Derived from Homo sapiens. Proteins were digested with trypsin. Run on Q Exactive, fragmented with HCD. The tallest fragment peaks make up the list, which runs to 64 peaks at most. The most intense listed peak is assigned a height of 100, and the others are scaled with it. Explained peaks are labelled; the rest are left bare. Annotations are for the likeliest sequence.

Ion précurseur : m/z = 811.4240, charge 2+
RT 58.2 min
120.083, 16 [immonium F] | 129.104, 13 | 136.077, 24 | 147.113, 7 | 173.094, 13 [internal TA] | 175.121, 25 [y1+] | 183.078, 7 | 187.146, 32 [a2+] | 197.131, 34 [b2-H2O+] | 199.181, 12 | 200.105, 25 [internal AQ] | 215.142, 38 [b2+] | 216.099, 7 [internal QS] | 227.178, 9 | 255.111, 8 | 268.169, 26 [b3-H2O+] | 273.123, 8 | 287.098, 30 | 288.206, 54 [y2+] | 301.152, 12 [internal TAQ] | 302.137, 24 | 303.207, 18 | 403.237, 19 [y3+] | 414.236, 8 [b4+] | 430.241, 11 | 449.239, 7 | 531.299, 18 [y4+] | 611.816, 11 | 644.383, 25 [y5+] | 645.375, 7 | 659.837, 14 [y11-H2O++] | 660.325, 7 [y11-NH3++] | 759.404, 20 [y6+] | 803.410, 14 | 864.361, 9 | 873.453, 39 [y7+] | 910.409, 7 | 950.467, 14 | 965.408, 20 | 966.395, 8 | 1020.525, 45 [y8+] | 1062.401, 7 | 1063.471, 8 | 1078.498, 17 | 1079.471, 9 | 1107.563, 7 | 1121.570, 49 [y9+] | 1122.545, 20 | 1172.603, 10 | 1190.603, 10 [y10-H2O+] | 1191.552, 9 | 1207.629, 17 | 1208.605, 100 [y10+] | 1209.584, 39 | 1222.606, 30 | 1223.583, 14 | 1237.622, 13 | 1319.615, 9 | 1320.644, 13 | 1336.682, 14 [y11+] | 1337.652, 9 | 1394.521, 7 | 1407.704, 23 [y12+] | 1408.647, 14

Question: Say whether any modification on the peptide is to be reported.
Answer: Negative.

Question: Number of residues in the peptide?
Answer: 14 amino acid residues.

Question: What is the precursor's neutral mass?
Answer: The calculation (m/z − 1.00728) × 2 returns 1620.833 Da.

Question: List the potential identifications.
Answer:
  ITAQSTFNDLQDLR	0.99

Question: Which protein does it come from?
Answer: Ras-related protein Rap-1A (RAP1A, P62834), residues 84 to 97; number of other genes with the same peptide: 2.

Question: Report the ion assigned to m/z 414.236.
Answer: m/z 414.236 = b4+; the first 4 residues (ITAQ), charge 1+.

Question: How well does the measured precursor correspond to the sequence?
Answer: By calculation the m/z is 811.4127, which means an error of +14.0 ppm.

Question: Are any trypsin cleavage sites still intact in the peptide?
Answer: No site was missed.